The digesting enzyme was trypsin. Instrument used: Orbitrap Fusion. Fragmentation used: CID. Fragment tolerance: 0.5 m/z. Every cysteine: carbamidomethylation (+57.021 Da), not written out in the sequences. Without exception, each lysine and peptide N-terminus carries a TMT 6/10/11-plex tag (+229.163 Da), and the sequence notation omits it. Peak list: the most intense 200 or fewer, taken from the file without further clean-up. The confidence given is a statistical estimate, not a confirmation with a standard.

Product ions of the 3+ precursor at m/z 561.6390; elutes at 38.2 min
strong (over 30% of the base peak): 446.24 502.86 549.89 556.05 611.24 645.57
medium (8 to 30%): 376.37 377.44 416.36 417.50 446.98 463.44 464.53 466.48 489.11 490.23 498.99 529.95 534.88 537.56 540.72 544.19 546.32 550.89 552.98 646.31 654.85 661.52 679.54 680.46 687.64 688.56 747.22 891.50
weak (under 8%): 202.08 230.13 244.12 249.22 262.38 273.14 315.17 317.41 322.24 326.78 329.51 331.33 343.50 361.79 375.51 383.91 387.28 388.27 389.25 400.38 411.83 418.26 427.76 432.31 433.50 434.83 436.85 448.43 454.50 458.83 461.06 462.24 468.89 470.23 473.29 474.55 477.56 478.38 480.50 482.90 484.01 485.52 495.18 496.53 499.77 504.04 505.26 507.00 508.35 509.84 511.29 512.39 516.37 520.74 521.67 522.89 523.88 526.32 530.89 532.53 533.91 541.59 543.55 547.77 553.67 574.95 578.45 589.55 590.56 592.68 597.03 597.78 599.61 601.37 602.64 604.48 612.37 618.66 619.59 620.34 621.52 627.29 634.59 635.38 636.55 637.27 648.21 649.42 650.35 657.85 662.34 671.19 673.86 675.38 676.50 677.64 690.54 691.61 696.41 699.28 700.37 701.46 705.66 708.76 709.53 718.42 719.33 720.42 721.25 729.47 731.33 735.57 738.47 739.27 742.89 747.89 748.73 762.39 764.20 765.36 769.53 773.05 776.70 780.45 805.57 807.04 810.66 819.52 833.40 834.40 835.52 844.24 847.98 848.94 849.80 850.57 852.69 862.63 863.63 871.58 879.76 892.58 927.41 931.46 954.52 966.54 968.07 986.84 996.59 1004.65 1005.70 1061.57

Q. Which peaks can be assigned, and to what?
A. 376.37 is y_1 +K, 463.44 is y_2 +S, 679.54 is y_4 +DT, 498.99 is y_7++ +M[Oxidation]GL, 687.64 is b_4, 891.50 is b_6 +M[Oxidation]G, 446.24 is b_6++, 1004.65 is b_7 +L, 502.86 is b_7++, 611.24 is b_9++ +DT, 661.52 is y_4-H2O, 416.36 is y_6-H2O++, 645.57 is b_10-H2O++, 556.05 is precursor-H2O+++, 377.44 is y_1 13C, 662.34 is y_4-H2O 13C

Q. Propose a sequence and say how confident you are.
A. ETVQM[Oxidation]GLDTSK, 90%

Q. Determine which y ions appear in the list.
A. y1, y2, y4 and y7.

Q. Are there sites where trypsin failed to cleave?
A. None.

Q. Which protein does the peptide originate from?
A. Perilipin-4 (Plin4, O88492), residues 972 to 982.